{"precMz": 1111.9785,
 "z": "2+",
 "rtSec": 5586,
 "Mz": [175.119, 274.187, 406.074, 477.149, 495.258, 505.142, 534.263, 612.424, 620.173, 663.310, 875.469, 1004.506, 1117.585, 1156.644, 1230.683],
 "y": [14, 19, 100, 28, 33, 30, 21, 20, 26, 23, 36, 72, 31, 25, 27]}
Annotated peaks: y1 +R (175.119); y2 +V (274.187); y4 +ME (534.263); y5 +E (663.310); y7 +LV (875.469); y8 +E (1004.506); y9 +L (1117.585); y10 +L (1230.683); b3 +C(pyrocam)DM(ox) (406.074); b4 +V (505.142); b5 +D (620.173); a4 (477.149)
Ranked matches:
1. C(pyrocam)DM(ox)VDDEELLELVEMEVR, favoured, 75%
2. none of these, outside chance, 25%
Precursor neutral mass: 2221.942 Da

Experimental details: The proteins underwent trypsin digestion. Fragmentation: HCD; instrument: Q Exactive HF.